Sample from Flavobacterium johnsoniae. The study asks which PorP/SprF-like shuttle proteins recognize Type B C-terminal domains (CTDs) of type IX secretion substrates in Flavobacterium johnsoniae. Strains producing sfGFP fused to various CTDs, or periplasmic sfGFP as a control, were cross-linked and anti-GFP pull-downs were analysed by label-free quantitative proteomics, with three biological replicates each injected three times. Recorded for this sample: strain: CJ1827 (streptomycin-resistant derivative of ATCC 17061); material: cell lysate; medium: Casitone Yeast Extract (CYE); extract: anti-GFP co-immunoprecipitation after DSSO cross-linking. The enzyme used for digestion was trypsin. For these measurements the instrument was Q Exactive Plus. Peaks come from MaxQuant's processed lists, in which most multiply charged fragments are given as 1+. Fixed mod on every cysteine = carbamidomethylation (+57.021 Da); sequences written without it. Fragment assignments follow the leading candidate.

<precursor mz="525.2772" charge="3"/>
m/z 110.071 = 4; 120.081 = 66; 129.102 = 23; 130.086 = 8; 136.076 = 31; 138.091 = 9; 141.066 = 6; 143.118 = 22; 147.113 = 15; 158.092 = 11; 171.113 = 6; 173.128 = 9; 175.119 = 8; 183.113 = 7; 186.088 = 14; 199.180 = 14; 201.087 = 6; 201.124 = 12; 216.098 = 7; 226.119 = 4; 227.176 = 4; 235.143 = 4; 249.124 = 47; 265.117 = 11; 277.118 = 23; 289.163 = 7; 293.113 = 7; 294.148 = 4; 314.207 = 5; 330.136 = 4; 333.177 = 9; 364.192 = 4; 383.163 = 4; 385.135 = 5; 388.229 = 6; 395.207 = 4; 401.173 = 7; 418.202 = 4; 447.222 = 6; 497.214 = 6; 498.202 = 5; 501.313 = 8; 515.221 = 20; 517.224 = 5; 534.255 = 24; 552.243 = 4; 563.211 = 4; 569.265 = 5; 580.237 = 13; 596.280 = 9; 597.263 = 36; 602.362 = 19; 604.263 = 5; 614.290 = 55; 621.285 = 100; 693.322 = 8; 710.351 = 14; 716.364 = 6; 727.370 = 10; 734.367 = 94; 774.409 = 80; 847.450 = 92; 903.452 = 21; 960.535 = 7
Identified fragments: y1 +K 147.113, y3 +GE 333.177, y4 +N 447.222, y5 +S 534.255, y6 +S 621.285, y7 +L 734.367, y8 +I 847.450, y9 +I 960.535, b2 +NA 186.088, b4 +NT 401.173, b5 +N 515.221, b6 +V 614.290, b7 +I 727.370, y1-H2O 129.102, y1-NH3 130.086, y5-NH3 517.224, y6-NH3 604.263, y7-H2O 716.364, b4-H2O 383.163, b5-H2O 497.214, b5-NH3 498.202, b6-H2O 596.280, b6-NH3 597.263, b7-NH3 710.351, a2 158.092, internal LS-CO 173.128, internal LS-H2O 183.113, internal II-CO 199.180, internal LS 201.124, internal NT 216.098, internal II 227.176, internal ILS 314.207
Assignment: NANTNVIILSSNGEK (confidence 0.99)
Formula: C65H112N20O25
Matched intensity: 59%
Cleavages seen: 11 of 14
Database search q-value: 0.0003
Source protein: Protein involved in gliding motility SprC (SAMN05444388_108160, A0A1M5RIS8)
Taxon: Flavobacterium johnsoniae
Observed mass: 1572.810 Da
Order taken from the database: N1-A2, N3-T4, G13-E14